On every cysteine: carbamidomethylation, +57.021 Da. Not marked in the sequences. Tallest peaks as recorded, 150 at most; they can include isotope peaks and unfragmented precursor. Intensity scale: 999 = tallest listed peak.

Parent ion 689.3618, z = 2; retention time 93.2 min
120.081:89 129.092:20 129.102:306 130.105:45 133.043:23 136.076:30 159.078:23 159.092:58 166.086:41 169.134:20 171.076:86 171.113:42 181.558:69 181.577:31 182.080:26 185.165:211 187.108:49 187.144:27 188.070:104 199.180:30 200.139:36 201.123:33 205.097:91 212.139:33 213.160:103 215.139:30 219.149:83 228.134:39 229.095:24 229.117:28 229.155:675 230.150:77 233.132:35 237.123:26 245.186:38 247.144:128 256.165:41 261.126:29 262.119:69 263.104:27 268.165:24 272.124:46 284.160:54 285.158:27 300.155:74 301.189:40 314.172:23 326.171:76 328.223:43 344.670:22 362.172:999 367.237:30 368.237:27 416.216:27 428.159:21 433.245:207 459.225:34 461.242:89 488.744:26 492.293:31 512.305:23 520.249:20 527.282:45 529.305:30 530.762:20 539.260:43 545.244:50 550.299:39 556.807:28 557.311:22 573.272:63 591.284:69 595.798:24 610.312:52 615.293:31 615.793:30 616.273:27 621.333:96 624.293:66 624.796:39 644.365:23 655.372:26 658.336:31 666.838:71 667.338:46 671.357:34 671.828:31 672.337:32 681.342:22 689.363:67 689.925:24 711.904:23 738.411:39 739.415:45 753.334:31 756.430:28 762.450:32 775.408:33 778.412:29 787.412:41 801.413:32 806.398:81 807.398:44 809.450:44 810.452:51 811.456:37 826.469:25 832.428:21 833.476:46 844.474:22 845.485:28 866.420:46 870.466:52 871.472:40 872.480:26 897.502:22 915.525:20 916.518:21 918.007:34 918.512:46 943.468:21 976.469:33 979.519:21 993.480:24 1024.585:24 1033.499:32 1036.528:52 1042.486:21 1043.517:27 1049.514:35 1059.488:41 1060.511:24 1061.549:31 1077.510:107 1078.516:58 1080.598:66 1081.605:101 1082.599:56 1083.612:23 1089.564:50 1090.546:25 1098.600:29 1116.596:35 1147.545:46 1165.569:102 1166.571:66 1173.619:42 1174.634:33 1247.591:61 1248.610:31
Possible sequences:
  LVEGILHAPDAGW (98%)
Calculated monoisotopic mass: 1376.7089 Da | Error: +0.1 ppm | Intensity explained: 15% | Bonds covered: 9 of 12 | Species: Homo sapiens | Precursor neutral mass: 1376.709 Da | Specificity: one end was not made by the enzyme
Fragment matches:
* 205.097 = y1
* 262.119 = y2
* 545.244 = y5
* 616.273 = y6
* 753.334 = y7
* 866.420 = y8
* 979.519 = y9
* 1036.528 = y10
* 1165.569 = y11
* 213.160 = b2
* 512.305 = b5
* 762.450 = b7
* 833.476 = b8
* 1116.596 = b11
* 1173.619 = b12
* 1147.545 = y11-18
* 1098.600 = b11-18
* 185.165 = a2
* 689.363 = precursor^2
* 159.092 = imm. W
* 1166.571 = y11 M+1

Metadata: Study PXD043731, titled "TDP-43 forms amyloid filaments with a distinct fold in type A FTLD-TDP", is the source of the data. The material is from Homo sapiens. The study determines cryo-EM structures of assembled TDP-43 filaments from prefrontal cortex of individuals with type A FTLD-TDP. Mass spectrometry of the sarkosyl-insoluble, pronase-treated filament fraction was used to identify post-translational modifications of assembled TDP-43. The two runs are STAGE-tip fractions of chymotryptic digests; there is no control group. The proteins underwent chymotrypsin digestion. Data were collected with HCD fragmentation on Orbitrap Eclipse.